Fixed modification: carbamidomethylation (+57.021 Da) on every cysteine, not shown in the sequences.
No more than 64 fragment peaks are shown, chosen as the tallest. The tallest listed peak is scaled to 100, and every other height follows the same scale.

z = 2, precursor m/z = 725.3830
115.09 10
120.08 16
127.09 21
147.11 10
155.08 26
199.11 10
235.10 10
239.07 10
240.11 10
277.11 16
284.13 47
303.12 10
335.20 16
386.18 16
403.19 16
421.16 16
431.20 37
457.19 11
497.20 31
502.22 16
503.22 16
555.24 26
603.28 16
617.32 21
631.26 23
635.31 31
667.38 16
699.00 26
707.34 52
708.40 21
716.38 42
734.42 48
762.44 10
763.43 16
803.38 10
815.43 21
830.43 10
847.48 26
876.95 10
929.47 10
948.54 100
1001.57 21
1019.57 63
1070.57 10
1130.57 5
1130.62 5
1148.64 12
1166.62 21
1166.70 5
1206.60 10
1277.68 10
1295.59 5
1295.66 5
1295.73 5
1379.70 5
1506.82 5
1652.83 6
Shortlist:
#1 GPEFATIVNSVTSK (prob. 99%)
Molecular formula: C64H104N16O22 | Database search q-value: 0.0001 | Organism: Arabidopsis thaliana | Precursor neutral mass: 1448.751 Da | Order not fixed by the main ion series: G1-P2, S10-V11, T12-S13
Labelled peaks:
147.11 → y1
335.20 → y3
734.42 → y7
847.48 → y8
948.54 → y9
1019.57 → y10
1166.62 → y11
1295.66 → y12
155.08 → b2
284.13 → b3
502.22 → b5
603.28 → b6
815.43 → b8
929.47 → b9
617.32 → y6-H2O
1001.57 → y10-H2O
1148.64 → y11-H2O
1277.68 → y12-H2O
716.38 → prec-H2O²⁺
120.08 → imm(F)

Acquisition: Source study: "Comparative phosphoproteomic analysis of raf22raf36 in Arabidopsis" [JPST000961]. Sample source (organism): Arabidopsis thaliana. Phosphopeptide-enriched protein digests from Arabidopsis plants analysed by LC-MS/MS on a TripleTOF 5600. Digestion protease: trypsin. Measured on TripleTOF 5600.